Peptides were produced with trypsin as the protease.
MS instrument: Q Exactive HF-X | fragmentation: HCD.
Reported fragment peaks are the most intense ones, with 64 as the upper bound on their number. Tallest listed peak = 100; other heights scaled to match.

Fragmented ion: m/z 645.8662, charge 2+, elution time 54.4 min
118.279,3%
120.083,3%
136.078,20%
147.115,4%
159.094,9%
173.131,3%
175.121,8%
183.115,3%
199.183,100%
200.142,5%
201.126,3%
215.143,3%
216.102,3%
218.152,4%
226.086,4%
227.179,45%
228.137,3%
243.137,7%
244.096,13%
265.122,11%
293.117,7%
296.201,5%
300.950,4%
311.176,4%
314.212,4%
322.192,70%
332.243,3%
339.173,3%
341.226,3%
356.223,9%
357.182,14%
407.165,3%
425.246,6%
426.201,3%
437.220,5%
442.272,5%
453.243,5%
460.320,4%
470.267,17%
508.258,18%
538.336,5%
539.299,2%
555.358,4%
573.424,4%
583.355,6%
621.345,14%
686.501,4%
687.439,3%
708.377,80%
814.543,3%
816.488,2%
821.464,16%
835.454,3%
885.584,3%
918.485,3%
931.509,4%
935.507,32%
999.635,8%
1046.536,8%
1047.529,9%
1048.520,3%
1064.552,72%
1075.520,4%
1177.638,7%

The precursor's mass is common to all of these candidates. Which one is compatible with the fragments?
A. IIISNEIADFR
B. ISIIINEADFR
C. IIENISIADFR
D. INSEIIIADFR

C, IIENISIADFR. Matched b and y ions by option: 9 for A, 7 for B, 15 for C and 8 for D.

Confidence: high
Interpreted peaks: {"imm. F": 120.083, "int(IS-CO)": 173.131, "y1": 175.121, "int(IS-H2O)": 183.115, "a2": 199.183, "int(NI-CO)": 200.142, "int(IS)": 201.126, "int(IE-CO)": 215.143, "int(EN-CO)": 216.102, "int(EN-H2O)": 226.086, "b2": 227.179, "int(NI)": 228.137, "int(IE)": 243.137, "int(EN)": 244.096, "int(ISI-H2O)": 296.201, "y5 2+": 311.176, "int(ISI)": 314.212, "y2": 322.192, "int(IEN-H2O)": 339.173, "b3": 356.223, "int(IEN)": 357.182, "y3": 437.220, "a4": 442.272, "b4-NH3": 453.243, "b4": 470.267, "y4": 508.258, "a5": 555.358, "b5": 583.355, "y5": 621.345, "y6": 708.377, "y7": 821.464, "y8-NH3": 918.485, "y8": 935.507, "y9-H2O": 1046.536, "y9-NH3": 1047.529, "y9": 1064.552, "y10": 1177.638}
Likely also present: YENAQILSIIK [z=2] - y1 147.115, b2 293.117, b3 407.165, y4 460.320, y8 885.584, y9 999.635